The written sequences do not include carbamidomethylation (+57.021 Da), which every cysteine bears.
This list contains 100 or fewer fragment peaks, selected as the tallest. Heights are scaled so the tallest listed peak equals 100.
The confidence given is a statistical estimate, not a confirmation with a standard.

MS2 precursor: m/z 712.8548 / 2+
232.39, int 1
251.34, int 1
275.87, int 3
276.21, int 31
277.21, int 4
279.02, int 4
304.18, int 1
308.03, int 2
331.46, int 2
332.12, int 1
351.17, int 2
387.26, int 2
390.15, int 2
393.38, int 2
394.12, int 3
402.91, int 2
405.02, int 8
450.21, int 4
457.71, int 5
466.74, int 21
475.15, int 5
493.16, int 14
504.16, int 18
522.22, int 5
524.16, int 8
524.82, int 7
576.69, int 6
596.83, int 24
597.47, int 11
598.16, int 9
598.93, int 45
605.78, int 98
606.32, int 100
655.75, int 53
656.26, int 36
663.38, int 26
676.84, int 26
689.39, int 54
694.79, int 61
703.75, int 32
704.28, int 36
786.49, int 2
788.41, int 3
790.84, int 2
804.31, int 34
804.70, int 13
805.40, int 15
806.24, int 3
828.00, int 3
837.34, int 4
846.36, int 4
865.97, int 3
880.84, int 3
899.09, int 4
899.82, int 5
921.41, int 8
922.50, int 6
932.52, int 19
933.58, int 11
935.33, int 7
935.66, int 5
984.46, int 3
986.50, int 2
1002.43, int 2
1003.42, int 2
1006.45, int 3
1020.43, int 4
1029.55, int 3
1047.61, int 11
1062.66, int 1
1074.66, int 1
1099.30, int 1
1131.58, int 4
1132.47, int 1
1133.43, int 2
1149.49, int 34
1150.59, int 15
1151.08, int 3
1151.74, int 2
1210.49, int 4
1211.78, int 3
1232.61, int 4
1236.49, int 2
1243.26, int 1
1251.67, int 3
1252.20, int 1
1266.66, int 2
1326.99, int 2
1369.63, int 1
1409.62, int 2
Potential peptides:
1. VDYDKDGKVETR (confidence 99%)
Modifications: none
Chemical formula: C60H97N17O23
Calculated monoisotopic mass: 1423.6943 Da
Precursor error: +0.5 ppm
Share of listed intensity explained: 47%
Residues the ladder does not order: G7-K8, T11-R12
Marked peaks:
y2+	276.21
y3-H2O+	387.26
y3+	405.02
y8++	466.74
b4-H2O+	475.15
b4+	493.16
y4+	504.16
y10-H2O++	596.83
y10++	605.78
y11++	663.38
y6+	689.39
p-H2O++	704.28
y7-H2O+	786.49
y7+	804.31
b8+	921.41
y8+	932.52
y8+ 13C	933.58
b9-H2O+	1002.43
b9+	1020.43
y9-H2O+	1029.55
y9+	1047.61
b10-H2O+	1131.58
b10+	1149.49
b10+ 13C	1150.59
y10+	1210.49
b11-H2O+	1232.61

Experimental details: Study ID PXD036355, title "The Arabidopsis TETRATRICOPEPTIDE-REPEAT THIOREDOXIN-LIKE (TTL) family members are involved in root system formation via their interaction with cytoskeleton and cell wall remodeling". Organism of origin: Arabidopsis thaliana. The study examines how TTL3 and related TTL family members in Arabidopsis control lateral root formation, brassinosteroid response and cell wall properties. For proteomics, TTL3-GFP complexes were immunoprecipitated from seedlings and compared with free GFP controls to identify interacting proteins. Digestion enzyme: trypsin. Acquisition was done on Orbitrap Fusion. Low-resolution MS/MS; allow 0.5 m/z on fragment masses.